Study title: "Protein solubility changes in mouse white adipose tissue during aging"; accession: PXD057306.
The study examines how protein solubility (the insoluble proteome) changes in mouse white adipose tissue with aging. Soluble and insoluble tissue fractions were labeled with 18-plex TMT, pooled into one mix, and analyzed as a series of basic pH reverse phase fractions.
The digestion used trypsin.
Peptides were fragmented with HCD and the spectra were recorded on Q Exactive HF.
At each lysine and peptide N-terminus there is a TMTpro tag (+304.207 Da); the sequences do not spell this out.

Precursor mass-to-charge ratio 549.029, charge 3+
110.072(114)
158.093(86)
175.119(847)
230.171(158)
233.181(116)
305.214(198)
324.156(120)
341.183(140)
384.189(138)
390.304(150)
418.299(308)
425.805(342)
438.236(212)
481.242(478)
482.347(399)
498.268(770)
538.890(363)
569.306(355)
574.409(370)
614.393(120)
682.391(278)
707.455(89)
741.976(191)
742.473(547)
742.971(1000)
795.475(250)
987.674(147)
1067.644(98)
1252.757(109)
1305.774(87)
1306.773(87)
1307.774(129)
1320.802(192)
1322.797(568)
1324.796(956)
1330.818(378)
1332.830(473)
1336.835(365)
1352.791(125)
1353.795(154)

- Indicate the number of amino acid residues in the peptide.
  The peptide is 9 residues long.

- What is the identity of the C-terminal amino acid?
  R = arginine.

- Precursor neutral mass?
  Neutral mass = 3 × (m/z − 1.00728) = 1644.065 Da.

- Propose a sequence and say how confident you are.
  1) IKIIAPPER [confident, 99%]

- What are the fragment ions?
  158.093 is y1-NH3 | 175.119 is y1 | 305.214 is whole tag | 324.156 is int. PPE | 384.189 is y3-NH3 | 390.304 is a1 | 418.299 is b1 | 425.805 is b2++ | 481.242 is y4-NH3 | 482.347 is b3++ | 498.268 is y4 | 538.890 is b4++ | 569.306 is y5 | 574.409 is b5++ | 614.393 is y8++ | 682.391 is y6 | 795.475 is y7

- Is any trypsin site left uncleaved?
  The count is 1, after K2.

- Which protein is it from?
  Actin, cytoplasmic 2 (Actg1, P63260), residues 327 to 335; the same sequence is also encoded elsewhere (other genes: 6).

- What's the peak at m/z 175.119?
  m/z 175.119 is labelled y1, which refers to the last residue (R), charge 1+.